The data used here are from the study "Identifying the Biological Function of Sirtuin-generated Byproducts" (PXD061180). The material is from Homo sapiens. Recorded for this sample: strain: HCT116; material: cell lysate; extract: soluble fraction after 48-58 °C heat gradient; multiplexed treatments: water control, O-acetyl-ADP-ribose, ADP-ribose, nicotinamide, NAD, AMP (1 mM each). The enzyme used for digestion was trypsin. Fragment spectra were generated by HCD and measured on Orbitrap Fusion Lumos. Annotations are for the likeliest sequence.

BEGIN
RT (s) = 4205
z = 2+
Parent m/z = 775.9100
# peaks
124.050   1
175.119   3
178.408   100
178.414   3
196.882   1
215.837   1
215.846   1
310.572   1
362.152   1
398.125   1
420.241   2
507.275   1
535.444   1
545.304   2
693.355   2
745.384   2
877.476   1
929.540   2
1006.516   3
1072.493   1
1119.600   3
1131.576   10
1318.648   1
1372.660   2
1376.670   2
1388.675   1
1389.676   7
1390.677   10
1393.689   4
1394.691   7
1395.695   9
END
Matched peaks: 175.119 y1; 420.241 b1; 507.275 b2; 545.304 y5; 693.355 b3; 745.384 y7; 877.476 b5; 1006.516 b6; 1119.600 b7; 1131.576 y10
Possible peptides:
#1 [TMTpro]-DSWLAELAGER | 0.99
PTMs: a TMTpro tag on the N-terminus | Molecular formula: C62[13C]7H108N16[15N]2O22 | Calculated mass: 1549.8061 Da | Precursor mass error: -0.4 ppm | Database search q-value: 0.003 | Order taken from the database: A8-E10